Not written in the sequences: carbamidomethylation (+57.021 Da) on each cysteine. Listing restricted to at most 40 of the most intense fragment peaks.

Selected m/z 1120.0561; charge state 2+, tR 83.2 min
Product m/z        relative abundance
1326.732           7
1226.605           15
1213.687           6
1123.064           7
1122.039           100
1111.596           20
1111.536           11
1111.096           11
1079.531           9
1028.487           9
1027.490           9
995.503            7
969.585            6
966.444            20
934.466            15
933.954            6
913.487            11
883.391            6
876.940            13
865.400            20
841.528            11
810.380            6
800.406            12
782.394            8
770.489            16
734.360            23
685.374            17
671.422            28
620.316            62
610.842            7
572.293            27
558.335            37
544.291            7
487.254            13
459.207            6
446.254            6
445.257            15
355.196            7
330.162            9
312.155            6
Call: SVSVNPNMAIFITMNPGYAGR
Confidence: 0.90
Modified residues: none
Explained intensity: 34%
Order not shown by the fragments: S1-V4, P6-I10, P16-R21
Labelled peaks: 620.32 [y6], 734.36 [y7], 865.40 [y8], 966.44 [y9], 1079.53 [y10], 1226.61 [y11], 876.94 [y16^2+], 933.95 [y17^2+], 487.25 [b5], 355.20 [b4-18], 883.39 [b9-17], 995.50 [b10-18], 1111.54 [p-17^2+]

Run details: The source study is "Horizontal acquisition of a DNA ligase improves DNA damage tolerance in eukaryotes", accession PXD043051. The sample is from Adineta vaga. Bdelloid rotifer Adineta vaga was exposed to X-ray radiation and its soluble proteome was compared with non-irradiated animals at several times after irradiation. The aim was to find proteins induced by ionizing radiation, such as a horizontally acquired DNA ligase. Sample details: material: whole animal soluble protein extract. The digesting enzyme was trypsin. Acquired on timsTOF Pro.